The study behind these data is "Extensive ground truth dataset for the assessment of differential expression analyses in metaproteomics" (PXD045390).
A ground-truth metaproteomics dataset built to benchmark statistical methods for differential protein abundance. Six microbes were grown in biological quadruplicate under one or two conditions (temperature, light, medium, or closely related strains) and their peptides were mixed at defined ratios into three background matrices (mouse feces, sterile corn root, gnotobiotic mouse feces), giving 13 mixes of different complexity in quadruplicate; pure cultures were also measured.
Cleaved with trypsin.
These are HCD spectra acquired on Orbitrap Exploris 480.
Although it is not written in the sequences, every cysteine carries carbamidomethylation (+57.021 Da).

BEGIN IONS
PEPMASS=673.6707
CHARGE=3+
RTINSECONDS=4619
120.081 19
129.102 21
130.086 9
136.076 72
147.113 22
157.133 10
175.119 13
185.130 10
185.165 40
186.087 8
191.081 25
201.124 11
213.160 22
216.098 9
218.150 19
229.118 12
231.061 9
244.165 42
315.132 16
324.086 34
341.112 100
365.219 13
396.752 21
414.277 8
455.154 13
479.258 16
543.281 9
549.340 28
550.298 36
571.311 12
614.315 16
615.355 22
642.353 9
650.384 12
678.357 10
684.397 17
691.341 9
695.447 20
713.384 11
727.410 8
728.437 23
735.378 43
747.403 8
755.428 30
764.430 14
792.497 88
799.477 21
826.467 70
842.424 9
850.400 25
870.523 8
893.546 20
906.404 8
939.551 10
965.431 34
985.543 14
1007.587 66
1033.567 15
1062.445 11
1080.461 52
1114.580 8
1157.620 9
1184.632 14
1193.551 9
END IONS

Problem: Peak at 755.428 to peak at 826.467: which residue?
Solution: Taking the difference yields 71.039, in agreement with alanine (A), residue mass 71.037.

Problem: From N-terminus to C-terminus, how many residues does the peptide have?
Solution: The peptide is 19 residues long.

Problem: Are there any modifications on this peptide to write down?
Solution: No modifications to list.

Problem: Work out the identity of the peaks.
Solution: 147.113 (y1), 218.150 (y2), 365.219 (y3), 479.258 (y4), 550.298 (y5), 678.357 (y6), 735.378 (y7), 850.400 (y8), 965.431 (y9), 1080.461 (y10), 1193.551 (y11), 213.160 (b2), 571.311 (b5), 684.397 (b6), 755.428 (b7), 826.467 (b8), 939.551 (b9), 129.102 (y1-H2O), 130.086 (y1-NH3), 201.124 (y2-NH3), 1062.445 (y10-H2O), 185.165 (a2), 120.081 (immonium F)

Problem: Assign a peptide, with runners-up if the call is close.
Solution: IVDKDIAALDDDGQANFAK - very strong

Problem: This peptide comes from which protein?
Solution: phosphoserine transaminase (serC, Q1MC80, Rhizobium johnstonii), residues 313 to 331; the same sequence is also encoded elsewhere (other genes: 12).

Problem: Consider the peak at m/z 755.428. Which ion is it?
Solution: It is b7 at m/z 755.428: the first 7 residues (IVDKDIA), charge 1+.

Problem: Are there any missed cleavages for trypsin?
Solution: 1; cleavage was missed after K4.